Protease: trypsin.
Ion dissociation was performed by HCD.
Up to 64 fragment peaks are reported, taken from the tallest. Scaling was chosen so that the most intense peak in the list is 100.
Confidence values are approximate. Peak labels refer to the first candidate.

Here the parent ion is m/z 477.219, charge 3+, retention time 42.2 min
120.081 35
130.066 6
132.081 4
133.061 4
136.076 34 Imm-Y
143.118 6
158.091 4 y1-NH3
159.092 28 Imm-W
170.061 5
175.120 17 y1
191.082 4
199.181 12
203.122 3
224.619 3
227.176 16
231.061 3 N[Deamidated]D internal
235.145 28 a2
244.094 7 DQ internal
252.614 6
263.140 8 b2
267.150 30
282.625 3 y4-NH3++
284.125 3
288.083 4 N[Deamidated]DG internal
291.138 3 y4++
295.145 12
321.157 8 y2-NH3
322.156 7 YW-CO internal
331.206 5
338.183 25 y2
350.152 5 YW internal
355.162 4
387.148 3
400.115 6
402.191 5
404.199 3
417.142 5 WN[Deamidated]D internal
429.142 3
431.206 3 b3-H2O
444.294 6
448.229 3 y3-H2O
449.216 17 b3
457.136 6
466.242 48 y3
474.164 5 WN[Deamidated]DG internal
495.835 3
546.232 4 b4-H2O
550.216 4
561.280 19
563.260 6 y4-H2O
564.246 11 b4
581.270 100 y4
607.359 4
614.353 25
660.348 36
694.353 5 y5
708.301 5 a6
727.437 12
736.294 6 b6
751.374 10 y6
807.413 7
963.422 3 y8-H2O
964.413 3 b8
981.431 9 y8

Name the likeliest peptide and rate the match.
VYWN[Deamidated]DGLDQYR
Confidence: 0.99

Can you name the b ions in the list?
b2, b3, b4, b6 and b8.

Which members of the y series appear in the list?
y1, y2, y3, y4, y5, y6 and y8.